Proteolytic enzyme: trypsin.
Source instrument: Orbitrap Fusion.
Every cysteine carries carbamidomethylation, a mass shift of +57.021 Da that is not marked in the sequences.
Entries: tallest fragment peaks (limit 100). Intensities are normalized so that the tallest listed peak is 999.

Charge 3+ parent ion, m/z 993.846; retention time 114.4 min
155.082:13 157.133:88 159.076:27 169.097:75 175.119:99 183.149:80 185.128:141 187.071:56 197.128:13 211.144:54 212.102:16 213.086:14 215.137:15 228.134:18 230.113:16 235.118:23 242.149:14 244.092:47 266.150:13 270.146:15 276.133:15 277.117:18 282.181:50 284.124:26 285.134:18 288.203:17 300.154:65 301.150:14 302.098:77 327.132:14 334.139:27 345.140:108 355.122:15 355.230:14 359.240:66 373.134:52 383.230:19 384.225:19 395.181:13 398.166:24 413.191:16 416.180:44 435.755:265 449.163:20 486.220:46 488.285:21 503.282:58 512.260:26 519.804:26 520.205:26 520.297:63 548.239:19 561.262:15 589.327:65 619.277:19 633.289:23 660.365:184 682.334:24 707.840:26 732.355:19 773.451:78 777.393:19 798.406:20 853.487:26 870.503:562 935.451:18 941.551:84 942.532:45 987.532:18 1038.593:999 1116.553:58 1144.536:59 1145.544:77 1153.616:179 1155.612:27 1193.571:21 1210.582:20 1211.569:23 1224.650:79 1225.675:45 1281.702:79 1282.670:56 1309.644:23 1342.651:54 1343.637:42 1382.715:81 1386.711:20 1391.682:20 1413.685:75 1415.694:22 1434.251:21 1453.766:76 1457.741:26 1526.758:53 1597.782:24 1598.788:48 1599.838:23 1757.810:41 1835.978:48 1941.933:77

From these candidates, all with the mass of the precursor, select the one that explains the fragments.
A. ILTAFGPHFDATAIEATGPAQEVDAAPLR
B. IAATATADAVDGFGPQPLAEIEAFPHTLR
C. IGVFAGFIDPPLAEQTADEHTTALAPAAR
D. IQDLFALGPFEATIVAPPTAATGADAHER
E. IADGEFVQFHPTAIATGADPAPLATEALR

E, which is IADGEFVQFHPTAIATGADPAPLATEALR. Matched ions (b and y): 2 for A, 3 for B, 2 for C, 4 for D and 29 for E.

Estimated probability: 99%
Fragment matches: a2 at 157.133, internal-TG at 159.076, internal-PA at 169.097, y1 at 175.119, internal-PL-CO at 183.149, b2 at 185.128, internal-AD at 187.071, internal-PL at 211.144, internal-ATG-H2O at 212.102, internal-DP at 213.086, internal-VQ at 228.134, internal-ATG at 230.113, internal-HP at 235.118, internal-ADG at 244.092, internal-PAP at 266.150, internal-PTA at 270.146, internal-QF at 276.133, internal-EF at 277.117, internal-APL at 282.181, internal-ADP at 284.124, internal-FH at 285.134, y2 at 288.203, b3 at 300.154, internal-ATGA at 301.150, internal-DGE at 302.098, internal-GEF at 334.139, internal-TGAD at 345.140, y3 at 359.240, internal-ADGE at 373.134, internal-PTAI at 383.230, internal-QFH at 413.191, y8 2+ at 435.755, internal-DGEF at 449.163, b5 at 486.220, y4 at 488.285, internal-VQFH at 512.260, y10 2+ at 519.804, y5 at 589.327, b6 at 633.289, y6 at 660.365, b7 at 732.355, y7 at 773.451, y8-NH3 at 853.487, y8 at 870.503, y9 at 941.551, y10 at 1038.593, a10 at 1116.553, b10 at 1144.536, b10 isotope at 1145.544, y11 at 1153.616, y12 at 1224.650, y13 at 1281.702, b12 at 1342.651, y14 at 1382.715, b13 at 1413.685, y15 at 1453.766, b14 at 1526.758, b15 at 1597.782, y19 at 1835.978, b19 at 1941.933